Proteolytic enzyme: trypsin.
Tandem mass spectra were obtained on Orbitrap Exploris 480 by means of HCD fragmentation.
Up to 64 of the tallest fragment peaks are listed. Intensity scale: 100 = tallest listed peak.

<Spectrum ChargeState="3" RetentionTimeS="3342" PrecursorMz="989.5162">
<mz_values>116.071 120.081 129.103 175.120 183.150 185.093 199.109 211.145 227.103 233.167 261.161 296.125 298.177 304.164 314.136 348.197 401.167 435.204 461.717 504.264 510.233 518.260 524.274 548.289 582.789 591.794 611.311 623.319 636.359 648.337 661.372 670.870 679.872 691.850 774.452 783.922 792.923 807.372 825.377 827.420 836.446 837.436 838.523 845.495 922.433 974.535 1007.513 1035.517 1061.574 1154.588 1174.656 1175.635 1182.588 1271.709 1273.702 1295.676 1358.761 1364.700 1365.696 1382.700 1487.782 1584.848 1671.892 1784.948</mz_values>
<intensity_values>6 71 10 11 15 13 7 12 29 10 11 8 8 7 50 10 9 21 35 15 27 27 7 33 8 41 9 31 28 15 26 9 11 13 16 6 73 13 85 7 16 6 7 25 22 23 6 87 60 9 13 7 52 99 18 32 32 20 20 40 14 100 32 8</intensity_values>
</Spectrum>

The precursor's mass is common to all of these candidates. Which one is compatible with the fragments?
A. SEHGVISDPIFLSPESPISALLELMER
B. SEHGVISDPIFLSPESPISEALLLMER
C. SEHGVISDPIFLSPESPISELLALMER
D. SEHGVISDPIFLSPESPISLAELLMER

The answer is B, SEHGVISDPIFLSPESPISEALLLMER.

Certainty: 99%
Fragment matches: imm F (120.081) | y1 (175.120) | int. PI-CO (183.150) | int. SP (185.093) | int. PE-CO (199.109) | int. PI (211.145) | int. PE (227.103) | int. IF-CO (233.167) | int. IF (261.161) | int. SPE-H2O (296.125) | int. LSP (298.177) | y2 (304.164) | int. SPE (314.136) | int. SPES (401.167) | y3 (435.204) | b9++ (461.717) | b5 (510.233) | b10++ (518.260) | int. PESPI (524.274) | y4 (548.289) | b11-H2O++ (582.789) | b11++ (591.794) | int. PESPIS (611.311) | b6 (623.319) | y11++ (636.359) | b12++ (648.337) | y5 (661.372) | y12-H2O++ (670.870) | y12++ (679.872) | b13++ (691.850) | y6 (774.452) | y14-H2O++ (783.922) | y14++ (792.923) | b8-H2O (807.372) | b8 (825.377) | y15++ (836.446) | y7 (845.495) | b9 (922.433) | y8 (974.535) | b10 (1035.517) | y9 (1061.574) | a11 (1154.588) | y10 (1174.656) | b11 (1182.588) | y11 (1271.709) | b12 (1295.676) | y12 (1358.761) | b13-H2O (1364.700) | b13-H2O M+1 (1365.696) | b13 (1382.700) | y13 (1487.782) | y14 (1584.848) | y15 (1671.892) | y16 (1784.948)